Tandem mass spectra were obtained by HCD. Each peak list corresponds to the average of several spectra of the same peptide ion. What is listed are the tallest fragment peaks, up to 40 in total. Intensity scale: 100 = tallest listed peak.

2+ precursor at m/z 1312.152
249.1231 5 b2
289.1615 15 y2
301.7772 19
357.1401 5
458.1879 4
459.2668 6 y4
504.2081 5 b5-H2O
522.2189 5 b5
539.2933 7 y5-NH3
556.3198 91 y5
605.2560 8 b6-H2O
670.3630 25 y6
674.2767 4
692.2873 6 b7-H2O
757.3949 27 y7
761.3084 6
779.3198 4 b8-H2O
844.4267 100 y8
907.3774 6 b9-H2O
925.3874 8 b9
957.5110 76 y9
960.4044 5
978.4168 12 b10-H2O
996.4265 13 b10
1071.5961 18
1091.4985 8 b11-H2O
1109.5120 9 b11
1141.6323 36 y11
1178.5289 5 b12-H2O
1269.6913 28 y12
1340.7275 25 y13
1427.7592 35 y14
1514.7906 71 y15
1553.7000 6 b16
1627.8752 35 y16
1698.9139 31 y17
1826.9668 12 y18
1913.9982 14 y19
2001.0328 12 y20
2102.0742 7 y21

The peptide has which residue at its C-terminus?
It is arginine (R).

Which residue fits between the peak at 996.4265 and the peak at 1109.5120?
A gap of 113.0855 fits leucine or isoleucine (L/I), residue mass 113.0841.

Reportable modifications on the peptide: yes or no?
No, nothing to report.

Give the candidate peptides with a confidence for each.
FTGSETSSQALSSAQAIISSNPGLNR
Chance of being right: 0.99

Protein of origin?
Ribosomal RNA large subunit methyltransferase F (rlmF, P75782), residues 130 to 155.

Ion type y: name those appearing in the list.
y2, y4, y5, y6, y7, y8, y9, y11, y12, y13, y14, y15, y16, y17, y18, y19, y20 and y21.

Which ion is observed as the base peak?
m/z 844.4267 is y8: the last 8 residues (SSNPGLNR), charge 1+.